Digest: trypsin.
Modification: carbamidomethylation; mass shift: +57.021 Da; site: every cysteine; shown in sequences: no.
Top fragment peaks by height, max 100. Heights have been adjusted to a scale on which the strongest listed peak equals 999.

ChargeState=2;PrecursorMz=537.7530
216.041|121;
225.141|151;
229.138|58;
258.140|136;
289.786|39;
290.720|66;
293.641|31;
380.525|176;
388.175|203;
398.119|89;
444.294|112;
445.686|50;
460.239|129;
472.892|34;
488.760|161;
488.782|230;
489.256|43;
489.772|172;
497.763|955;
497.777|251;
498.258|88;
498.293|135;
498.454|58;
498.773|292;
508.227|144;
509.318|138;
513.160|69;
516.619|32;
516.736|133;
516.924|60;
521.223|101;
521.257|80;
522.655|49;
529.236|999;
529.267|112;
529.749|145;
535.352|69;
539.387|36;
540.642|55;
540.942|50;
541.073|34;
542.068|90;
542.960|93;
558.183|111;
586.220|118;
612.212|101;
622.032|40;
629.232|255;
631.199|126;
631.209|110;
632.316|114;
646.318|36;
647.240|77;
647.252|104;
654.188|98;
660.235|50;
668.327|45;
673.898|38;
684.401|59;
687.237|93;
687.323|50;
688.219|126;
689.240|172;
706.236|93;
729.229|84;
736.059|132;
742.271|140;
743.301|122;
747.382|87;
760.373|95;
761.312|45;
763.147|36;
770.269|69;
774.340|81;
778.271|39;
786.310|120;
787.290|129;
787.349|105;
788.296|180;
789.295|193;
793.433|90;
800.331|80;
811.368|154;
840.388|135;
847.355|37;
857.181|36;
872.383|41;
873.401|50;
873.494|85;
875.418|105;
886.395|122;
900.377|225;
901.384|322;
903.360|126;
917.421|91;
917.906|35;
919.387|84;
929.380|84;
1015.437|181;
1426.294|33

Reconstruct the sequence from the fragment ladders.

The precursor, m/z 537.7530 with charge state 2+, has neutral mass 1073.491 Da.

y series read C-terminus first; origin at water plus a proton (19.018):
y? 444.294: +425.276 = a stretch of undetermined residues
y? 687.323: +243.029 = Y(+79.97)
y? 847.355: +160.032 = C(+57.02)
The gap from the last y ion to the whole peptide (MH+) is 227.14, which corresponds to a gap (could be A + R, or K + V, or L/I + N, or Q + V, in either order)

b series (read from the N-terminus; start 1.007, a proton):
b? 388.175: +387.168 = a stretch of undetermined residues
b? 631.209: +243.034 = Y(+79.97)
b? 688.219: +57.010 = G
b? 787.290: +99.071 = V
b? 900.377: +113.087 = L/I
Last b ion to whole peptide (MH+, less water): 156.11 = R

Result: [gap 227.14]CY(ph)GVLR, incomplete where a mass is shown. Leu and Ile weigh the same, so both are written L.

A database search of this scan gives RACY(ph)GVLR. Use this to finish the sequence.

The gap of 227.14 is RA, calculated 227.138.
Whole peptide: calculated 1073.484 Da, measured 1073.491.

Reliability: 99%
Marked peaks: 216.041 Y(ph) immonium; 388.175 b3; 444.294 y4; 488.760 precursor-H3PO4++; 529.236 precursor-NH3++; 631.209 b4; 660.235 a5; 687.323 y5; 688.219 b5; 770.269 b6-NH3; 787.290 b6; 847.355 y6; 872.383 a7; 900.377 b7